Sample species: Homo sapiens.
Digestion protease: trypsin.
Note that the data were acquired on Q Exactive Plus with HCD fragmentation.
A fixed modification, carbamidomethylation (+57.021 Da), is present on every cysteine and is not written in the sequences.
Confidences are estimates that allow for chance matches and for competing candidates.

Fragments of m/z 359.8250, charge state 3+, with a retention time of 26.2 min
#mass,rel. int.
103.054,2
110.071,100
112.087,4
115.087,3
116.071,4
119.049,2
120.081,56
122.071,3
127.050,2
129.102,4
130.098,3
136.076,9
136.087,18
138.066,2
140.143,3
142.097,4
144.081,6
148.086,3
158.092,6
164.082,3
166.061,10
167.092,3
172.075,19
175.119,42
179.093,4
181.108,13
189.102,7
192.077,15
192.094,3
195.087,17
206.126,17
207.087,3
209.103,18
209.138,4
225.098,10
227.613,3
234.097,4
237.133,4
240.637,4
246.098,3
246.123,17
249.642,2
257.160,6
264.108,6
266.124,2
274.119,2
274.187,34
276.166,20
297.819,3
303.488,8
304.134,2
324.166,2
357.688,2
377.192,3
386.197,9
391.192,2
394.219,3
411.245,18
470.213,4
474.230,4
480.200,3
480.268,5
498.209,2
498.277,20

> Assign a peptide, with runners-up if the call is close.
AHGS(ph)FSHVR (98%)

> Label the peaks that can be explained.
immonium H = 110.071 | immonium F = 120.081 | y1 = 175.119 | y2 = 274.187 | y4 = 498.277 | b2 = 209.103 | y3 = 411.245 | y3^2+ = 206.126 | HG internal = 195.087 | a2 = 181.108 | SH internal = 225.098 | y7-H3PO4^2+ = 386.197 | y1-NH3 = 158.092 | y2-NH3 = 257.160 | y4-H2O = 480.268 | immonium R-NH3 = 112.087 | HV-CO internal = 209.138 | HV internal = 237.133 | y4-H2O^2+ = 240.637 | HG-CO internal = 167.092 | SH-H2O internal = 207.087 | y3-NH3 = 394.219 | y4^2+ = 249.642 | SHV internal = 324.166 | b3 = 266.124 | y6-H3PO4^2+ = 357.688

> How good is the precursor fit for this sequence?
Error in ppm: -2.0 (calculated m/z 359.8257).

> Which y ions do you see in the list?
y1, y2, y3 and y4.

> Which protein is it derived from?
EH domain-binding protein 1-like protein 1 (EHBP1L1, Q8N3D4), residues 1270 to 1278.

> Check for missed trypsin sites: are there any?
Missed cleavages: none.